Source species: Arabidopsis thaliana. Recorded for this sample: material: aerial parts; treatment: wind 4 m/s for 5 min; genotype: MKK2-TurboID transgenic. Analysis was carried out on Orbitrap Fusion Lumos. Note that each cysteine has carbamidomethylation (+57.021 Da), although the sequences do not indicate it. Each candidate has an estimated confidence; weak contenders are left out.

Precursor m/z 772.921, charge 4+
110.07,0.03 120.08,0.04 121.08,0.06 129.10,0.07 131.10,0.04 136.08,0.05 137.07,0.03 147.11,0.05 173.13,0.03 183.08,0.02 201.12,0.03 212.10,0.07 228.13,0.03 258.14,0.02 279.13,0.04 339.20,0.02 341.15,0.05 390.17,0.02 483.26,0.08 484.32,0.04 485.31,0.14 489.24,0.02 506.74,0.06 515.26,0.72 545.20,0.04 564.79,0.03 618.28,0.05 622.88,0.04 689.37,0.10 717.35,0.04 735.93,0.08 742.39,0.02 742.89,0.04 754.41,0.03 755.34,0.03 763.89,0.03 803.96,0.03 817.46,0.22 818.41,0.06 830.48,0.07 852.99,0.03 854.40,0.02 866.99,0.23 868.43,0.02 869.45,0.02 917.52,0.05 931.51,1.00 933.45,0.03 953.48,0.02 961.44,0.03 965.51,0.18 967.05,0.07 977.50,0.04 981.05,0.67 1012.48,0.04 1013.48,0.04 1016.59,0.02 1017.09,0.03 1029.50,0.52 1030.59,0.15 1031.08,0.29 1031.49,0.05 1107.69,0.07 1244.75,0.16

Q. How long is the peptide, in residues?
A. Length: 27 residues.

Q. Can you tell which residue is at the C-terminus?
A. Lysine (K).

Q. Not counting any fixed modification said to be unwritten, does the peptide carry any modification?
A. Yes, the following: oxidation on M23.

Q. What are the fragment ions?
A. 147.11 is y1, 485.31 is y4, 689.37 is y6, 818.41 is y7, 1029.50 is y9, 515.26 is y9^2+, 564.79 is y10^2+, 484.32 is b4, 1107.69 is b10, 1244.75 is b11, 622.88 is b11^2+, 735.93 is b13^2+, 817.46 is b14^2+, 866.99 is b15^2+, 931.51 is b16^2+, 981.05 is b17^2+, 1030.59 is b18^2+, 129.10 is y1-H2O, 258.14 is y2-NH3, 754.41 is y7-CH4SO, 965.51 is y9-CH4SO, 1012.48 is y9-NH3, 483.26 is y9-CH4SO^2+, 506.74 is y9-NH3^2+, 173.13 is int(TV-CO), 201.12 is int(TV), 212.10 is int(PN), 339.20 is int(PLQ), 341.15 is int(PNE), 390.17 is int(PEY), 489.24 is int(PEYV), 545.20 is int(PNEGM(+15.99)), 618.28 is int(PEYVE), 717.35 is int(PEYVEV), 110.07 is imm H, 136.08 is imm Y, 1013.48 is y9-NH3 M+1, 1031.08 is b18^2+ M+1

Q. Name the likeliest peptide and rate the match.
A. RLTIPVNTVIHPEYVEVVPNEGM(+15.99)PLQK (very strong, 98%)